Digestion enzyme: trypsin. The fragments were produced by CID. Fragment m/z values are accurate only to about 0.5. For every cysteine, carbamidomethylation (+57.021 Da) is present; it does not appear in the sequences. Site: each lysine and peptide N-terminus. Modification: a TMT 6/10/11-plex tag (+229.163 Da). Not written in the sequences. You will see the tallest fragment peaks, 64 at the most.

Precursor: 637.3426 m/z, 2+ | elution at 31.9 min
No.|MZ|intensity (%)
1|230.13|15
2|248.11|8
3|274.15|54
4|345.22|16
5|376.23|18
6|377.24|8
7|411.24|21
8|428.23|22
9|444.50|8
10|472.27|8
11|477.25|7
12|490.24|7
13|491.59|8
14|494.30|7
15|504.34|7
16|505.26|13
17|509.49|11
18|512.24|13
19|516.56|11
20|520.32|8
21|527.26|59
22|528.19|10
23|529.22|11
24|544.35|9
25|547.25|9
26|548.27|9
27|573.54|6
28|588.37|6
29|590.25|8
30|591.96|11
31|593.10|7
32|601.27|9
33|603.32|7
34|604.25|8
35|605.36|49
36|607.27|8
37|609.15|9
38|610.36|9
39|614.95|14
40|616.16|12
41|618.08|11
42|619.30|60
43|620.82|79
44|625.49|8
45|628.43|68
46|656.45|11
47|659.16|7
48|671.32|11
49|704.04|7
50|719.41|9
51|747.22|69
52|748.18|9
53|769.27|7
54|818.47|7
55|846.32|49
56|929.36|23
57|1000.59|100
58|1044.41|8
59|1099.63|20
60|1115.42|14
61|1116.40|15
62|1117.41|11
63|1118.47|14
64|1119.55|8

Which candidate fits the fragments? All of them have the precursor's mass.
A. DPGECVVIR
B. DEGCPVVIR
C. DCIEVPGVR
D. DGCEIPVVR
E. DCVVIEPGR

Which one? C, DCIEVPGVR. Matched b and y ions per candidate: 4 for A, 3 for B, 13 for C, 5 for D and 6 for E.

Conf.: 0.99
Peak identities: 274.15: y(2)+, 345.22: b(1)+, 411.24: y(4)-NH3+, 428.23: y(4)+, 477.25: a(2)+, 505.26: b(2)+, 527.26: y(5)+, 528.19: y(5)+ M+1, 590.25: a(3)+, 618.08: b(3)+, 628.43: p-H2O++, 656.45: y(6)+, 747.22: b(4)+, 748.18: b(4)+ M+1, 769.27: y(7)+, 818.47: a(5)+, 846.32: b(5)+, 929.36: y(8)+, 1000.59: b(7)+, 1099.63: b(8)+